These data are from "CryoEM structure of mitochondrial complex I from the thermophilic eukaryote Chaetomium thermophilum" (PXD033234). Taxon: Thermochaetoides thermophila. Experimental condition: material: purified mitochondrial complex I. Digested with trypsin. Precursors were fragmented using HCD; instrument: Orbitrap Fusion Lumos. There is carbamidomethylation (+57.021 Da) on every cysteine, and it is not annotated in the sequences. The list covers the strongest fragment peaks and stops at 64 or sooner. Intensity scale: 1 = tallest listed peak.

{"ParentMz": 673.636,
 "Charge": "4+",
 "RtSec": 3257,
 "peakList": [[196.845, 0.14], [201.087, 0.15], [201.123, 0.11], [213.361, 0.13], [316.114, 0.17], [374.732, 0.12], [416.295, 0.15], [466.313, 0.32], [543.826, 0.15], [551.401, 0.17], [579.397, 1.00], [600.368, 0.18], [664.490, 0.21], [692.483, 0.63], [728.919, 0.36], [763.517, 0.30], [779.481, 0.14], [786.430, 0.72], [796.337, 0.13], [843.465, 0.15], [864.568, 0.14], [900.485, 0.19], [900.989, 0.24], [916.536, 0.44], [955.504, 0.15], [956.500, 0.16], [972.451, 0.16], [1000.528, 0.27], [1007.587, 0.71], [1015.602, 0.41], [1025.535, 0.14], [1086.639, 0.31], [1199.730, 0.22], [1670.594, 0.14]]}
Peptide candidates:
* RPLVIIAEDIDGEALAVCILNKLR: near certain
Mods: only the fixed ones; Formula: C119H207N33O35S; Calculated monoisotopic mass: 2690.5153 Da; Explained intensity: 82%; Cleavages seen: 13 of 23; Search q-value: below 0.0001; Source protein: Mitochondrial heat shock protein 60-like protein (CTHT_0006080, G0RYB3); Position in protein: 271-294; Taxon: Chaetomium thermophilum; Observed mass: 2690.515 Da; Stretches of unproven order: R1-V4, G12-A14, C18-N21, K22-R24
Identified fragments: y3 at 416.295, y7 at 916.536, y8 at 1015.602, y9 at 1086.639, y9²⁺ at 543.826, y10 at 1199.730, y10²⁺ at 600.368, y13²⁺ at 728.919, y14²⁺ at 786.430, y16²⁺ at 900.485, y18²⁺ at 1000.528, b4 at 466.313, b5 at 579.397, b6 at 692.483, b7 at 763.517, b9 at 1007.587, y17-NH3²⁺ at 956.500, a5 at 551.401, a6 at 664.490, int. AE at 201.087, int. AED at 316.114, y16²⁺ isotope at 900.989